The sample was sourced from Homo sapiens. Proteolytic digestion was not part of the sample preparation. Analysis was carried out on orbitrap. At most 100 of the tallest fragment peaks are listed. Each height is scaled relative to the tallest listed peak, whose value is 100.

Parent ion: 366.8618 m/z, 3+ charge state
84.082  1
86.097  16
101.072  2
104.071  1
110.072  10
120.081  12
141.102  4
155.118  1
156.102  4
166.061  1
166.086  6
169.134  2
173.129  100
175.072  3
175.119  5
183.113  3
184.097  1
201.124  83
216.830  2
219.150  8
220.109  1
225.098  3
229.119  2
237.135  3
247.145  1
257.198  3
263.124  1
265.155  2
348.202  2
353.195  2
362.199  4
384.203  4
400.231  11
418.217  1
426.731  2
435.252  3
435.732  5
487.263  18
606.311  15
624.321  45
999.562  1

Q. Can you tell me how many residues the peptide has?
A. Number of residues: 9.

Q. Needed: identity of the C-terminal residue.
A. Arginine, i.e. R.

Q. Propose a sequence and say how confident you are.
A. DIFVHSPQR
Reliability: 99%
Next best: none

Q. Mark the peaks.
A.
- 175.119: y1
- 400.231: y3
- 487.263: y4
- 624.321: y5
- 362.199: y6²⁺
- 435.732: y7²⁺
- 229.119: b2
- 606.311: y5-H2O
- 353.195: y6-H2O²⁺
- 426.731: y7-H2O²⁺
- 201.124: a2
- 219.150: int. FV-CO
- 225.098: int. HS
- 237.135: int. VH
- 247.145: int. FV
- 384.203: int. FVH
- 86.097: L/I immonium
- 101.072: Q immonium
- 110.072: H immonium
- 120.081: F immonium

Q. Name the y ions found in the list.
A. y1, y3, y4, y5, y6 and y7.

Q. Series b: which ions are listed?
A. b2.

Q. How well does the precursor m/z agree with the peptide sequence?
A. Calculated m/z 366.8612 implies an error of +1.6 ppm.

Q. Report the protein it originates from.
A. Signal-induced proliferation-associated 1-like protein 2 (SIPA1L2, Q9P2F8), residues 143 to 151.